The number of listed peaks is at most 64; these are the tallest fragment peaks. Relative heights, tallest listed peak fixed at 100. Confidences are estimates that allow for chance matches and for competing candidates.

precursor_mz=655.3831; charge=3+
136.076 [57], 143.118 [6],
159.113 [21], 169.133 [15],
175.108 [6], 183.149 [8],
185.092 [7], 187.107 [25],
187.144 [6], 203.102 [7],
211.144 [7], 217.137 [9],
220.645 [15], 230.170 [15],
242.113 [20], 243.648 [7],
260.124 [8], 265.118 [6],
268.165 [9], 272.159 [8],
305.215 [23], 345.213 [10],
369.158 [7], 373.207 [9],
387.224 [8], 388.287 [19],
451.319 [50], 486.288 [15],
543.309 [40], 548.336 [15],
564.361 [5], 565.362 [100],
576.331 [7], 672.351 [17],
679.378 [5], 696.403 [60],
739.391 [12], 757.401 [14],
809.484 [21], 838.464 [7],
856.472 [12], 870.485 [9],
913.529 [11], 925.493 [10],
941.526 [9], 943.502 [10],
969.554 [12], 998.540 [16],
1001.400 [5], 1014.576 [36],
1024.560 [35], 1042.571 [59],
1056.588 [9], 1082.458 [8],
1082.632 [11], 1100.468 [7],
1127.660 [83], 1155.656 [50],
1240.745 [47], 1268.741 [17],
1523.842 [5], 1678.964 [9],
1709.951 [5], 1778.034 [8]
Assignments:
- y1 +K[+304.2071], 451.32
- y2 +N, 565.36
- y3 +M, 696.40
- y4 +L, 809.48
- y12, 1678.96
- y13 +V, 1778.03
- b2 +VS, 187.11
- b4 +VT, 387.22
- b9, 941.53
- b10 +T, 1042.57
- b11 +L, 1155.66
- b12 +L, 1268.74
- y2-NH3, 548.34
- y3-NH3, 679.38
- b3-H2O, 268.17
- b10-H2O, 1024.56
- a2, 159.11
- a9, 913.53
- a10, 1014.58
- a11, 1127.66
- a12, 1240.75
- intact tag, 305.22
Putative peptide: VSVTIRPGMTLLMNK[+304.2071]
Confidence: confident
Elemental formula: C80[13C]7H155N21[15N]2O23S2 | Theoretical neutral mass: 1963.1283 Da | Mass error: -0.4 ppm | Explained intensity: 59% | Bond coverage: 9 of 14 | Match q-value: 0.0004 | Neutral mass: 1963.127 Da | Order not fixed by the main ion series: V1-S2, I5-M9

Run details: The specimen is from Rattus norvegicus. Sample conditions: material: hippocampus; time: young adult (8 weeks old at start); tmt mix: ethanol gavage and water gavage rats; fraction: 17. Proteolytic enzyme: trypsin. The peptides were measured on Q Exactive HF.